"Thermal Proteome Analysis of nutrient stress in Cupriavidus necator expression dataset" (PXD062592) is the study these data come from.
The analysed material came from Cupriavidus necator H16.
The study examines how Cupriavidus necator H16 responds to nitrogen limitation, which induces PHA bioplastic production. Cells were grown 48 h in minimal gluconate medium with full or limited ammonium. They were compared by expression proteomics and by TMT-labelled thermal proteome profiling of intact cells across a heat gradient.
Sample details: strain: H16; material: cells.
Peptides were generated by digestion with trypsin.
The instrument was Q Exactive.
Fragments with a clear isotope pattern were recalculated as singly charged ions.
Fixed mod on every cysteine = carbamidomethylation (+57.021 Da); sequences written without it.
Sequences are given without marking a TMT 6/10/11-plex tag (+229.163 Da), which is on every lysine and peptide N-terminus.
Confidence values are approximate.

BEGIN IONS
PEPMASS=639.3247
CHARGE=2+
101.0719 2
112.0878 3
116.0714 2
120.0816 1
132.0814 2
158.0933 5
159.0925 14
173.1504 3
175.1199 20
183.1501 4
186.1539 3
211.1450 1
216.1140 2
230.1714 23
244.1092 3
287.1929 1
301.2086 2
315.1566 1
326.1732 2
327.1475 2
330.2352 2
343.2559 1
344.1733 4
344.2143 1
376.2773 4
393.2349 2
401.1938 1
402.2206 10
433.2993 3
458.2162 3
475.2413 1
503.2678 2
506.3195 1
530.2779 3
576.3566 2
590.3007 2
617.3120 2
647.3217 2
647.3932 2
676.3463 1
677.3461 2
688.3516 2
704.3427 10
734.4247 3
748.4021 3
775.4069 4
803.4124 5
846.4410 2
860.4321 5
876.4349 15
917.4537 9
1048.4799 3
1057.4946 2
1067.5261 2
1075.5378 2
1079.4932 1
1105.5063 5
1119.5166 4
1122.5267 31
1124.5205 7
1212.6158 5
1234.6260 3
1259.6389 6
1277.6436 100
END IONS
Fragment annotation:
y1: 175.1199
y4: 475.2413
y7: 688.3516
y9: 876.4349
b1: 287.1929
b2: 402.2206
b3: 503.2678
b4: 590.3007
b5: 647.3217
b6: 704.3427
b7: 803.4124
b8: 860.4321
b9: 917.4537
y1-NH3: 158.0933
y2-NH3: 344.1733
y3-NH3: 401.1938
y4-NH3: 458.2162
a6: 676.3463
precursor: 1277.6436
imm. R-NH3: 112.0878
imm. W: 159.0925
intact tag: 230.1714
Top candidate: GDTSGGVGGWR - 99%
Molecular formula: C51[13C]4H85N16[15N]O18
Calculated mass: 1276.6363 Da
Intensity explained: 63%
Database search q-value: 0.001
Protein's organism: Cupriavidus necator
Stretches of unproven order: none